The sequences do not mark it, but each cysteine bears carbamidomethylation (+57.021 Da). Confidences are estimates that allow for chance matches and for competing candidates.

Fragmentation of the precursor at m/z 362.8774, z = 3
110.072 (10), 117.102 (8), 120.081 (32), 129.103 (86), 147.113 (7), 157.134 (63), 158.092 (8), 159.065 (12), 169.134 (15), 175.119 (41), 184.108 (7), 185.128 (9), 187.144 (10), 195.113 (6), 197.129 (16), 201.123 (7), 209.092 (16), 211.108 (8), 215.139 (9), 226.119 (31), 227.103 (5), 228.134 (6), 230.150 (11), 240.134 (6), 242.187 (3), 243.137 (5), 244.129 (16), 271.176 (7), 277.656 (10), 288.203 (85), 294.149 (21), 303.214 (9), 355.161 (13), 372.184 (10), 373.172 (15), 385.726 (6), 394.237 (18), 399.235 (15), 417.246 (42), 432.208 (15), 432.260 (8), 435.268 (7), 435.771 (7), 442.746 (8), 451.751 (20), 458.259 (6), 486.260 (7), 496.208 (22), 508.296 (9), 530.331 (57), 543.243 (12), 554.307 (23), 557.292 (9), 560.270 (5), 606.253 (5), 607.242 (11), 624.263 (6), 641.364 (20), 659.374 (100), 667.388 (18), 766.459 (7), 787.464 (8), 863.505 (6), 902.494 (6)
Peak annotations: 175.12 y1 +R; 288.20 y2 +I; 417.25 y3 +E; 530.33 y4 +I; 659.37 y5 +E; 787.46 y6 +K; 394.24 y6++; 902.49 y7 +D; 451.75 y7++; 508.30 y8++ +L; 185.13 b2 +AL; 557.29 b5 +DKE; 158.09 y1-NH3; 271.18 y2-NH3; 399.24 y3-H2O; 641.36 y5-H2O; 385.73 y6-NH3++; 442.75 y7-H2O++; 157.13 a2; 244.13 int. DK; 355.16 int. DKE-H2O; 373.17 int. DKE; 486.26 int. LDKE
Putative peptide: ALDKEIEIR [secure, 99%]
Formula: C47H83N13O16
Calculated mass: 1085.6081 Da
Error: +2.1 ppm
Matched intensity: 53%
Cleavages seen: 8 of 8
Species: Homo sapiens
Precursor neutral mass: 1085.610 Da
Residues the ladder does not order: none

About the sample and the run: Origin (species): Homo sapiens. Fragmented by HCD.